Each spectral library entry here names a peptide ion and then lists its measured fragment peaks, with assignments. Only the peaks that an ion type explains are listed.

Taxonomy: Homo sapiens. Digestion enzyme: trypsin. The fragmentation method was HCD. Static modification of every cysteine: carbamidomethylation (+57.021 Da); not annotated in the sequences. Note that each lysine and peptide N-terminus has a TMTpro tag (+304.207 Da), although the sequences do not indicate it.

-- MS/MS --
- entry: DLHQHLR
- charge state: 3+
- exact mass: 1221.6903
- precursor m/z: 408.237
mass/charge | Relative intensity | Annotation
158.092 | 101 | y1-NH3
175.119 | 585 | y1
213.134 | 36 | y3++
223.155 | 175 | internal LH-CO
251.150 | 252 | internal LH
266.124 | 107 | internal HQ
268.650 | 46 | y4-NH3++
271.176 | 50 | y2-NH3
288.202 | 177 | y2
305.213 | 94 | tag ion
335.696 | 63 | b3++
345.693 | 206 | y5++
379.208 | 68 | internal LHQ
402.235 | 92 | y6++
402.561 | 69 | precursor-NH3+++
420.240 | 999 | b1
425.261 | 448 | y3
505.329 | 127 | a2
516.267 | 27 | internal LHQH
533.324 | 527 | b2
535.309 | 83 | y4-H2O
536.291 | 157 | y4-NH3
553.318 | 708 | y4
642.387 | 57 | a3
670.383 | 97 | b3
673.351 | 29 | y5-NH3
690.377 | 192 | y5
798.442 | 41 | b4
803.461 | 89 | y6
Reliability: 99%

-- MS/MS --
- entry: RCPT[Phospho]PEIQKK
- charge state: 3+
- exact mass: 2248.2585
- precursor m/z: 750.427
mass/charge | Relative intensity | Annotation
305.213 | 66 | tag ion
401.221 | 225 | b4-H3PO4++
451.318 | 54 | y1
461.314 | 74 | b1
514.269 | 23 | b6-H3PO4++
562.885 | 31 | y4++
563.255 | 25 | b6++
593.349 | 47 | a2
604.318 | 34 | b2-NH3
621.344 | 44 | b2
675.932 | 259 | y6++
717.766 | 999 | precursor-H3PO4+++
744.420 | 22 | precursor-H2O+++
744.754 | 35 | precursor-NH3+++
801.434 | 463 | b4-H3PO4
883.619 | 25 | y2
1027.527 | 29 | b6-H3PO4
1124.762 | 23 | y4
1350.855 | 106 | y6
Reliability: 99%

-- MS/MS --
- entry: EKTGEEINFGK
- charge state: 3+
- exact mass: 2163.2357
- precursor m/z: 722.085
mass/charge | Relative intensity | Annotation
120.080 | 327 | Imm-F
305.213 | 560 | tag ion
434.257 | 143 | b1
451.318 | 999 | y1
508.340 | 420 | y2
577.340 | 137 | b5++
641.859 | 464 | b6++
655.407 | 270 | y3
698.405 | 176 | b7++
716.082 | 99 | precursor-H2O+++
716.411 | 193 | precursor-NH3+++
755.422 | 312 | b8++
769.451 | 418 | y4
882.537 | 105 | y5
1282.714 | 107 | b6
Reliability: 99%